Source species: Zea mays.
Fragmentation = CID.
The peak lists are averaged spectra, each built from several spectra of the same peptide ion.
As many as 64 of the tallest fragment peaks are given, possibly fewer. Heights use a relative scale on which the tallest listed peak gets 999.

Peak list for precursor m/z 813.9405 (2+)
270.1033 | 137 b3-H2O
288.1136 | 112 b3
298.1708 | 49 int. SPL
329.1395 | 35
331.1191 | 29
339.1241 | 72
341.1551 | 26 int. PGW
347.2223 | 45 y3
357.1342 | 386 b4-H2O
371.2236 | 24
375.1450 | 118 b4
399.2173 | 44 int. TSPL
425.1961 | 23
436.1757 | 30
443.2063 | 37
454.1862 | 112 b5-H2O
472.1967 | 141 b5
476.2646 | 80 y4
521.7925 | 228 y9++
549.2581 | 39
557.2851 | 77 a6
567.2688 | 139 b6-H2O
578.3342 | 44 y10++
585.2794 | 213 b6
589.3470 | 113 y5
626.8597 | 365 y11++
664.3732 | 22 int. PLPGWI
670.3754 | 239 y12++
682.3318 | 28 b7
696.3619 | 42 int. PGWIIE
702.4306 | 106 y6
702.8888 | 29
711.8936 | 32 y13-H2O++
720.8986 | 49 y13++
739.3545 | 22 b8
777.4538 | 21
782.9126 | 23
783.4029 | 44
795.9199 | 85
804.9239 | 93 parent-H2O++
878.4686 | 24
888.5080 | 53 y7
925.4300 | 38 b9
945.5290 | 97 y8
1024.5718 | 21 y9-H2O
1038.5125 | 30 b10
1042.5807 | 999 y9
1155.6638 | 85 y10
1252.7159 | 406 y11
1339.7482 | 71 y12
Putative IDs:
1. DATSPLPGWIIESLK (99%)
PTMs: none | Chemical formula: C75H119N17O23 | Monoisotopic mass: 1625.8665 Da | Explained intensity: 90% | Bonds covered: 11 of 14 | Order not shown by the fragments: D1-A2, S13-K15